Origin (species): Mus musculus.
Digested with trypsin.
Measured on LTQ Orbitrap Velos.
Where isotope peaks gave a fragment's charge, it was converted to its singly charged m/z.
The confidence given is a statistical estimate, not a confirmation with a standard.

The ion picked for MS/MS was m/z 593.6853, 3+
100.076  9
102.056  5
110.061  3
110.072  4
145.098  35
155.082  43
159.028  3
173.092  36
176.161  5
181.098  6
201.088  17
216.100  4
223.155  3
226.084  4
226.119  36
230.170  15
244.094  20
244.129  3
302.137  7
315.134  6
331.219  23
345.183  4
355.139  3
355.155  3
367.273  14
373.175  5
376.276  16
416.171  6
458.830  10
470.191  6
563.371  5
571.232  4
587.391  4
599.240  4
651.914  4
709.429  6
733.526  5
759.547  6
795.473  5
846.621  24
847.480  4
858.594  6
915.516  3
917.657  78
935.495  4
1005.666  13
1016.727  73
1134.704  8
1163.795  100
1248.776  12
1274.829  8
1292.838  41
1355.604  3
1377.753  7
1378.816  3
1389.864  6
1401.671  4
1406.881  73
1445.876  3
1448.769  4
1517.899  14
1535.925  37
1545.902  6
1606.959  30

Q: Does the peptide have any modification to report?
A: Yes, specifically a TMT 6/10/11-plex tag on K11 and a TMT 6/10/11-plex tag on K12.

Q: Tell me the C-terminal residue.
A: The residue is lysine (K).

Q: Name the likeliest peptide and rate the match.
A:
1. ATAENEFVALK[TMT6plex]K[TMT6plex] (prob. 99%)

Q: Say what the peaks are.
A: y1 = 376.276, y2++ = 367.273, y3 = 846.621, y4 = 917.657, y5 = 1016.727, y6 = 1163.795, y7 = 1292.838, y8 = 1406.881, y9 = 1535.925, y10 = 1606.959, b2 = 173.092, b3 = 244.129, b4 = 373.175, y7-H2O = 1274.829, y8-NH3 = 1389.864, y10-NH3++ = 795.473, b2-H2O = 155.082, b3-H2O = 226.119, b5-NH3 = 470.191, a2 = 145.098, AE internal = 201.088, EN-CO internal = 216.100, EN-H2O internal = 226.084, EN internal = 244.094, TAE internal = 302.137, AEN internal = 315.134, imm(E) = 102.056, whole tag = 230.170

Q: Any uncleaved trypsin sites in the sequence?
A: 1 (after K11).